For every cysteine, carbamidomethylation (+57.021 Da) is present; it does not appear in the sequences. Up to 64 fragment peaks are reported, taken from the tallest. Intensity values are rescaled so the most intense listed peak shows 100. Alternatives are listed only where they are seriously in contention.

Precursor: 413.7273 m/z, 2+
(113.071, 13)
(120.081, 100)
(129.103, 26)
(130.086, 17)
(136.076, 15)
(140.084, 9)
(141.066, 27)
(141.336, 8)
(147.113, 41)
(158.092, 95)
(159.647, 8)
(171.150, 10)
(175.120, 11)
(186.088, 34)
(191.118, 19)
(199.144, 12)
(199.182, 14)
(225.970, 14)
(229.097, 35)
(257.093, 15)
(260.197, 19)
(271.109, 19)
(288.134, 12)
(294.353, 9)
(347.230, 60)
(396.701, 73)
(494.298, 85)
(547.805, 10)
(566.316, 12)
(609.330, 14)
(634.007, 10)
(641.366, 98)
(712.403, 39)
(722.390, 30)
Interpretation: NAFFSLK - near certain, 99%
PTMs: none
Monoisotopic mass: 825.4385 Da
Mass error: +1.9 ppm
Backbone bonds with an ion: 6 of 6
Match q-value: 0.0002
Neutral mass: 825.440 Da
Stretches of unproven order: none
Interpreted peaks:
147.11 y1
260.20 y2
347.23 y3
494.30 y4
641.37 y5
712.40 y6
186.09 b2
129.10 y1-18
130.09 y1-17
158.09 a2
120.08 Imm-F

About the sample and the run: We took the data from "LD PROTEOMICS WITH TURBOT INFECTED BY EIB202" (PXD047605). Source organism: Scophthalmus maximus. Sample conditions: material: liver lipid droplets; time: 48 hours post-injection; treatment: PBS injection (control). Proteins were proteolysed with trypsin. Recorded with HCD fragmentation (instrument: Q Exactive HF).